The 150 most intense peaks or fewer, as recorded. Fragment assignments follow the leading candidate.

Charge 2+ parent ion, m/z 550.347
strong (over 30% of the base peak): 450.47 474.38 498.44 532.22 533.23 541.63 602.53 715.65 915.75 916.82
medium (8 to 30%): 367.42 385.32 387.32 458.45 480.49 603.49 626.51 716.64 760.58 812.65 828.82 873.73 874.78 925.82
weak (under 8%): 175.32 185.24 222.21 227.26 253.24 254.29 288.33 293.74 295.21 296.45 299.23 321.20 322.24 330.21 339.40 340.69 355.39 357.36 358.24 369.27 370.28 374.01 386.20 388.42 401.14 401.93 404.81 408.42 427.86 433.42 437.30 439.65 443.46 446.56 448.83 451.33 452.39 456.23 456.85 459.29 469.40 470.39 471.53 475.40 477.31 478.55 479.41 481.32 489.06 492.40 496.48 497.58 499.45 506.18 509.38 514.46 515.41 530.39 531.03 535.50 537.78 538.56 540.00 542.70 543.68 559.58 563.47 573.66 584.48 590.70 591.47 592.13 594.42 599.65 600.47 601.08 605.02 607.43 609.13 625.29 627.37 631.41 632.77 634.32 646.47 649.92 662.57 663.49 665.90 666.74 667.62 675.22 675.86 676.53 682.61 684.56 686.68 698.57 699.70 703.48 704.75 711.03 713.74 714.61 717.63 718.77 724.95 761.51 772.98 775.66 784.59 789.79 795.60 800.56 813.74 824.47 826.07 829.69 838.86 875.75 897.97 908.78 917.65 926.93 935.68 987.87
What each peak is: y(1)+ +R at 175.32, y(2)+ +L at 288.33, y(3)+ +V at 387.32, y(4)+ +S at 474.38, y(5)+ +Q at 602.53, y(6)+ +L at 715.65, y(7)+ +L at 828.82, y(8)+ +S at 915.75, y(8)++ at 458.45, b(2)+ +AI at 185.24, b(4)+ +SL at 385.32, b(5)+ +L at 498.44, b(6)+ +Q at 626.51, b(8)+ +SV at 812.65, b(9)+ +L at 925.82, b(3)-H2O+ at 254.29, b(4)-H2O+ at 367.42, b(5)-H2O+ at 480.49, b(8)-NH3+ at 795.60, precursor-H2O++ at 541.63, y(3)+ iso1 at 388.42, y(4)+ iso1 at 475.40, b(5)-H2O+ iso1 at 481.32, b(5)+ iso1 at 499.45, y(5)+ iso1 at 603.49, b(6)+ iso1 at 627.37, y(6)+ iso1 at 716.64, b(8)+ iso1 at 813.74, y(7)+ iso1 at 829.69, y(8)+ iso1 at 916.82, b(9)+ iso1 at 926.93
Peptide call: AISLLQSVLR (99%)
Elemental formula: C49H90N14O14; Theoretical neutral mass: 1098.6761 Da; Bonds covered: 8 of 9; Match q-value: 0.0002; Neutral mass: 1098.679 Da

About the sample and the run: The sample originates from Selaginella moellendorffii. The sample: run type: fraction series; material: green tissue; extract: native protein extract, size exclusion chromatography; fraction: SEC fraction 03. The peptides come from proteins digested with trypsin. MS used: Orbitrap Fusion Lumos. Fragments were measured at unit resolution, so match them within 0.5 m/z.